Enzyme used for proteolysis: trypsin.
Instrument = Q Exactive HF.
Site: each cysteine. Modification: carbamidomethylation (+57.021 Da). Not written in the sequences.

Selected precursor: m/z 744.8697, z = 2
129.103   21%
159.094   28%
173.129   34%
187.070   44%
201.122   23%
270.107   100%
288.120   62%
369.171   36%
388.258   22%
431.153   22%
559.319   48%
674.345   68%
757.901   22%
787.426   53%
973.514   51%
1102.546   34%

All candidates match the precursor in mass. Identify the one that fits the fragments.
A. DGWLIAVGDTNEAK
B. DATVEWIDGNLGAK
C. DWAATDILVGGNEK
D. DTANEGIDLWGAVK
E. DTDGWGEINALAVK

Answer: B

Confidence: 99%
Fragment ions: 129.103 (y1-H2O) | 159.094 (W immonium) | 187.070 (b2) | 201.122 (y2-NH3) | 270.107 (b3-H2O) | 288.120 (b3) | 369.171 (b4-H2O) | 388.258 (y4) | 559.319 (y6) | 674.345 (y7) | 787.426 (y8) | 973.514 (y9) | 1102.546 (y10)